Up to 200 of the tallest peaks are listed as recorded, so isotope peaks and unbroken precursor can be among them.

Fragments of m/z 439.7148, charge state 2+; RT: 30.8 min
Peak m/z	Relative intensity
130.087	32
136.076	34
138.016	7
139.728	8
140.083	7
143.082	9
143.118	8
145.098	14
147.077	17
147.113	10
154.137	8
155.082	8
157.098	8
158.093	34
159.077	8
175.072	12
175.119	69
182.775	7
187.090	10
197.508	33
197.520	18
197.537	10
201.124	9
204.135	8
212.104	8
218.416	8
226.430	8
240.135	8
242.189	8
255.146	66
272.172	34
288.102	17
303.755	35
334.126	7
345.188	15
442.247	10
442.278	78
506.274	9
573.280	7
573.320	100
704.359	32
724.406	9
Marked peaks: y1 +R = 175.119 | y2 +P = 272.172 | y4 +AV = 442.278 | y5 +M = 573.320 | y6 +M = 704.359 | b2 +SS = 175.072 | y1-NH3 = 158.093 | y2-NH3 = 255.146 | b3-H2O = 288.102 | a2 = 147.077 | int. MMA = 334.126
Possible sequences:
* SSMMAVPR (almost certain, 99%)
Modifications: none
Calculated mass: 877.4150 Da
Precursor mass error: +0.1 ppm
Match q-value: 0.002
Source protein: Immunoglobulin heavy constant mu (IGHM, H9GZQ9)
Location: 195-202
Protein's organism: Equus caballus

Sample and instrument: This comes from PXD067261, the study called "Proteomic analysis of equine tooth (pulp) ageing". The sample comes from Equus caballus. Conditions of this sample: material: dental pulp of cheek tooth; extract: guanidine hydrochloride extract. Proteins were cut into peptides with trypsin. The instrument was Q Exactive HF.